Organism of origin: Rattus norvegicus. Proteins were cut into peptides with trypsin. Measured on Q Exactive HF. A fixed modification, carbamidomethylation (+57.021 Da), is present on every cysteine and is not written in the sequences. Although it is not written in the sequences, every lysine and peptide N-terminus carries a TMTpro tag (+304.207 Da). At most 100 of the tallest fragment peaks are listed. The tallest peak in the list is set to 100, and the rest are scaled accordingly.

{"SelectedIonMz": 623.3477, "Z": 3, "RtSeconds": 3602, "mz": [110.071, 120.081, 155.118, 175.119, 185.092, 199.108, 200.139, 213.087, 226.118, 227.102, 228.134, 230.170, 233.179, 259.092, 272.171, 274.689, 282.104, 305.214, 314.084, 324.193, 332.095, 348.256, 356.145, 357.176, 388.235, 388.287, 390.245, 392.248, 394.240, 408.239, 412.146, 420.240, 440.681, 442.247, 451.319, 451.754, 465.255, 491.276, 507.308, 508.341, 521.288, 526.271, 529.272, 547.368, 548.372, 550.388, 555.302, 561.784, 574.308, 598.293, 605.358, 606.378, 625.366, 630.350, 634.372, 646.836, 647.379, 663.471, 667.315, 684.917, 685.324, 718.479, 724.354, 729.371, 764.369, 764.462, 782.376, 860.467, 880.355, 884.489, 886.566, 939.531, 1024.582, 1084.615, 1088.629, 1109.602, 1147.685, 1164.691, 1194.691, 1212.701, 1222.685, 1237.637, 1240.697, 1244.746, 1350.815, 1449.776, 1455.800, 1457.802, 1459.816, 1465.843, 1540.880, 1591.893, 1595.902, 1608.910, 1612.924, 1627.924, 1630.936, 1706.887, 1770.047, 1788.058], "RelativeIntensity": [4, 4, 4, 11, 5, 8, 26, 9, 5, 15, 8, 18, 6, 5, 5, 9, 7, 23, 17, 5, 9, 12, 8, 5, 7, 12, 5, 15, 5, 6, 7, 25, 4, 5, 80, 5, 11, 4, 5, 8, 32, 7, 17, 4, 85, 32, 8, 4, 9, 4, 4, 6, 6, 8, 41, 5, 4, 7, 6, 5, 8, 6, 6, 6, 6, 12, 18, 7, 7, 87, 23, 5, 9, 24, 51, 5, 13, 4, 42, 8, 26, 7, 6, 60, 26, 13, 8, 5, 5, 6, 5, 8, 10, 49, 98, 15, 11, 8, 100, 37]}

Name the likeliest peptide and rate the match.
DARPAS(ph)PAGIPK
Assignment confidence: confident

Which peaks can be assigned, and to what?
451.319 y1 | 548.372 y2 | 274.689 y2++ | 718.479 y4 | 886.566 y6 | 420.240 b1 | 491.276 b2 | 647.379 b3 | 324.193 b3++ | 408.239 b5++ | 1350.815 y11-H3PO4 | 630.350 b3-NH3 | 884.489 b6-H3PO4 | 1109.602 b9-H3PO4 | 555.302 b9-H3PO4++ | 1222.685 b10-H3PO4 | 392.248 a1 | 226.118 int(PAG) | 305.214 whole tag

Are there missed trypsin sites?
No missed sites.

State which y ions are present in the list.
y1, y2, y4 and y6.